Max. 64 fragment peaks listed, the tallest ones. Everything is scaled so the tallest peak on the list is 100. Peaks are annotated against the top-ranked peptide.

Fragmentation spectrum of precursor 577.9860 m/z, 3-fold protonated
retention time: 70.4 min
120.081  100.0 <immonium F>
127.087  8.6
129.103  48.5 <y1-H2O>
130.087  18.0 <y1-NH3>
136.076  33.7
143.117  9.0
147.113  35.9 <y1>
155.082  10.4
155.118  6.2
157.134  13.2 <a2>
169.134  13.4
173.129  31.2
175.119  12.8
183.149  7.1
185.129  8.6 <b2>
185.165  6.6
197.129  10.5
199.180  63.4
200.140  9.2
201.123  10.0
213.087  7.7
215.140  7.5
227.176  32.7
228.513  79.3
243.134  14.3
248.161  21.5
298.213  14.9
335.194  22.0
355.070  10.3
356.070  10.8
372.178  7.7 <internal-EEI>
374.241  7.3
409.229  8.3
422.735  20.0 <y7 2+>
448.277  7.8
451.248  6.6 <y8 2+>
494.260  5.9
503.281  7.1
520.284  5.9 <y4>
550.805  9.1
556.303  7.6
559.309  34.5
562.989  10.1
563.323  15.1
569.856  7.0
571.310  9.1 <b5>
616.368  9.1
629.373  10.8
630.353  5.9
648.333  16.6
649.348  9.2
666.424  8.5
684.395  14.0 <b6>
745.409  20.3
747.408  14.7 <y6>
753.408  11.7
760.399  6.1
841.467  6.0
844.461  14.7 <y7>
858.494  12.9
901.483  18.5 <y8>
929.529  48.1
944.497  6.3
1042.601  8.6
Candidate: IAKEEIFGPVQQ[+0.9840]IMK, 0.85; else IAKEEIFGPVQ[+0.9840]QIMK, 0.10
Mods: deamidation on Q12 | Chemical formula: C79H130N18O23S | Monoisotopic mass: 1730.9277 Da | Cleavages seen: 8 of 14 | From protein: Aldehyde dehydrogenase 1A1 (ALDH1A1, P00352) | Position in protein: 396-410

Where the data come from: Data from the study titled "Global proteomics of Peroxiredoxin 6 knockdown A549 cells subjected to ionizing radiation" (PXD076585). The material is from Homo sapiens. Cells lysed in TEAB/SDC, reduced with TCEP, alkylated with iodoacetamide, trypsin-digested, SDC removed with TFA, desalted; 500 ng on a PepMap C18 nanoLC, 100 min gradient, Orbitrap Exploris 480, DDA Top40 with HCD. Sample conditions: strain: A549; material: cells. Enzyme used for proteolysis: trypsin. Fragment spectra were generated by HCD and measured on Orbitrap Exploris 480.